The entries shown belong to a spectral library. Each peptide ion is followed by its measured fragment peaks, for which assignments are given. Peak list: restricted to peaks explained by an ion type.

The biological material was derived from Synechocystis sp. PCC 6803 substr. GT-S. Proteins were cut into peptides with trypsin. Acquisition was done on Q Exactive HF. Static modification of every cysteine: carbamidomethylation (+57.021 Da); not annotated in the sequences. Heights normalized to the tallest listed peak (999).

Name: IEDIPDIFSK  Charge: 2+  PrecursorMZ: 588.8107
84.045 27 E-H2O immonium
84.081 56 K-NH3 immonium
86.097 999 L/I immonium
102.055 54 E immonium
120.081 136 F immonium
129.102 56 y1-H2O+
130.086 17 y1-NH3+
147.113 52 y1+
183.149 58 int. IP-CO
207.113 28 int. FS-CO
211.144 21 int. IP
215.139 431 a2+
234.144 23 y2+
235.109 20 int. FS
243.134 225 b2+
326.170 67 int. DIP
358.160 308 b3+
381.213 72 y3+
494.296 68 y4+
706.377 451 y6+
934.485 191 y8+
1063.533 95 y9+
Est. probability: 0.99

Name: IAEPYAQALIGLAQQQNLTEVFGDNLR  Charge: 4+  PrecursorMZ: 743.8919
231.097 78 int. TE
257.124 89 int. QQ
314.170 142 b3+
361.186 75 y6++
402.246 148 y3+
460.220 73 int. PYAQ
517.276 115 y4+
531.255 56 int. PYAQA
574.294 844 b5+
644.344 154 int. PYAQAL
645.333 106 b6+
721.362 999 y6+
773.384 150 b7+
820.430 409 y7+
822.420 97 y14-H2O++
844.421 454 b8+
949.473 330 y8+
957.507 374 b9+
1050.522 500 y9+
1070.594 132 b10+
1127.611 221 b11+
1163.604 102 y10+
1277.653 136 y11+
1405.719 72 y12+
Est. probability: 0.99

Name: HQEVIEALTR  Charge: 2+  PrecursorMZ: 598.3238
86.097 240 L/I immonium
110.071 999 H immonium
158.092 74 y1-NH3+
175.119 196 y1+
215.139 76 int. LT
248.114 75 b2-H2O+
249.098 212 b2-NH3+
258.109 39 int. QE
266.124 522 b2+
377.157 93 b3-H2O+
395.167 118 b3+
460.289 121 y4+
494.238 124 b4+
520.790 170 y9-H2O++
529.793 27 y9++
589.327 225 y5+
589.808 116 parent-NH3++
702.412 221 y6+
736.363 30 b6+
801.477 281 y7+
807.396 36 b7+
930.524 702 y8+
1041.561 34 y9-NH3+
1058.585 367 y9+
Est. probability: 0.99

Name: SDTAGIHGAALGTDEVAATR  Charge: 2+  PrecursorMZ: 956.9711
175.119 63 y1+
195.086 53 int. HG
266.125 52 int. HGA
276.166 38 y2+
304.114 52 b3+
347.201 62 y3+
414.161 139 b5-H2O+
418.241 78 y4+
432.171 338 b5+
517.252 52 b12-H2O++
527.245 61 b6-H2O+
545.255 132 b6+
646.352 244 y6+
654.322 140 a7+
664.309 54 b7-H2O+
682.313 534 b7+
684.846 933 y14++
739.339 238 b8+
769.900 120 y16++
770.396 165 y16++ isotope
805.415 116 y17++
810.373 258 b9+
855.946 289 y18++
856.444 536 y18++ isotope
862.425 51 y8+
881.410 273 b10+
919.449 466 y9+
947.968 365 parent-H2O++
948.465 472 parent-NH3++
994.501 230 b11+
1032.528 307 y10+
1103.573 418 y11+
1174.598 209 y12+
1231.628 999 y13+
1267.583 123 b14+
1368.686 705 y14+
Est. probability: 0.99